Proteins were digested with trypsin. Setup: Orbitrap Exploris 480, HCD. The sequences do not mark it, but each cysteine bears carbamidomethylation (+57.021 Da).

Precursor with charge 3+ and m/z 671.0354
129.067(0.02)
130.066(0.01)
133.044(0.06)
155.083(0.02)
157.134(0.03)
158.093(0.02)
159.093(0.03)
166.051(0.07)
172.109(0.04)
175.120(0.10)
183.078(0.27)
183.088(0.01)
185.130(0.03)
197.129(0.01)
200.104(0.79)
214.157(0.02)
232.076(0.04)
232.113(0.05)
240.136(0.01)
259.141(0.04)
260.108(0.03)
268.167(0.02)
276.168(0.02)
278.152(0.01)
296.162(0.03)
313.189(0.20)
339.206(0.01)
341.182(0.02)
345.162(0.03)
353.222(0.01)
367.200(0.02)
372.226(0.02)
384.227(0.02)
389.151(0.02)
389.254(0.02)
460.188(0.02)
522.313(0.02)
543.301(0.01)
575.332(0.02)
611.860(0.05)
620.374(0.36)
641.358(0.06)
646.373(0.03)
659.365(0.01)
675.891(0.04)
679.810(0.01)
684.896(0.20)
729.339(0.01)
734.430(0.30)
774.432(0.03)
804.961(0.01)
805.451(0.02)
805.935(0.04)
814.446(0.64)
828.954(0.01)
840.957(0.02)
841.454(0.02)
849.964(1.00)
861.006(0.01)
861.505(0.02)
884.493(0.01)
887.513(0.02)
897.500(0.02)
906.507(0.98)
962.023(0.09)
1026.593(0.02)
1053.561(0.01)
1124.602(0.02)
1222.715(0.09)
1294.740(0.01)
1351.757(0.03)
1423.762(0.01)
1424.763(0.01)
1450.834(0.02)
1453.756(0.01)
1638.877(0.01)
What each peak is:
m/z 849.964: y14 2+
m/z 906.507: y15 2+
m/z 200.104: b2
m/z 814.446: y13 2+
m/z 620.374: y10 2+
m/z 734.430: y12 2+
m/z 183.078: b2-NH3
m/z 313.189: b3
m/z 684.896: y11 2+
m/z 175.120: y1
m/z 962.023: y16-NH3 2+
m/z 1222.715: y10-NH3
m/z 133.044: Imm-C(cam)
m/z 611.860: y10-NH3 2+
m/z 232.113: internal CV-CO
m/z 805.935: y13-NH3 2+
m/z 232.076: internal AC
m/z 675.891: y11-H2O 2+
m/z 172.109: a2
m/z 259.141: y2-NH3
m/z 345.162: internal LAC
m/z 1351.757: y11-NH3
m/z 296.162: b3-NH3
m/z 646.373: y5
m/z 774.432: y6
m/z 159.093: Imm-W
m/z 157.134: internal LA-CO
m/z 260.108: internal CV
m/z 185.130: internal LA
m/z 887.513: y7
m/z 384.227: b4
m/z 841.454: y14-NH3 2+
m/z 1026.593: y8-NH3
m/z 389.151: internal CVE
m/z 840.957: y14-H2O 2+
m/z 575.332: y4
m/z 389.254: y3
m/z 372.226: y3-NH3
m/z 367.200: b4-NH3
m/z 460.188: internal ACVE
m/z 1124.602: b10
m/z 522.313: y8 2+
m/z 897.500: y15-H2O 2+
m/z 1450.834: y12-NH3
m/z 158.093: y1-NH3
m/z 276.168: y2
m/z 197.129: internal PV
Peptide matches: {"AQLACVEPVRLQAWLTR": "99%"}
Mass error: +0.5 ppm; Explained intensity: 92%; Bond coverage: 14 of 16; Measured neutral mass: 2010.084 Da; Cleavage: one end was not made by the enzyme